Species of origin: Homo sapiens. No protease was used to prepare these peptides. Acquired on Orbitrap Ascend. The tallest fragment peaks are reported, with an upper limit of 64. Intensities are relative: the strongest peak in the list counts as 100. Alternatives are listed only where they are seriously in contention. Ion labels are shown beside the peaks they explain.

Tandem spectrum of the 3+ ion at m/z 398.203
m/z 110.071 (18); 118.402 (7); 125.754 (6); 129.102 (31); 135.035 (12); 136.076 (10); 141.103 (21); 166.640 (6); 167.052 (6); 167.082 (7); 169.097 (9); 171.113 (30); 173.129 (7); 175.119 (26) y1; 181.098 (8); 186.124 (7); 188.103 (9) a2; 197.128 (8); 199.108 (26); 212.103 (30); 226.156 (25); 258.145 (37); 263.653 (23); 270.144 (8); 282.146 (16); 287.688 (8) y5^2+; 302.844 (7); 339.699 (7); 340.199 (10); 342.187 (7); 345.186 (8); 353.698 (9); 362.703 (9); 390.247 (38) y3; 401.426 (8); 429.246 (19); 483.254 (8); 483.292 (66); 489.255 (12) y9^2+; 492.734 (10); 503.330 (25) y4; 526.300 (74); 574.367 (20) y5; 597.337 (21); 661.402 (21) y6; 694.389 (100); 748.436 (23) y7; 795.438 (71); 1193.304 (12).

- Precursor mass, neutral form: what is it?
  1191.587 Da, obtained as 3 × (m/z − 1.00728).

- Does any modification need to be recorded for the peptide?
  No, none to report.

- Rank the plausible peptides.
  NTNDSSALSKR - 99%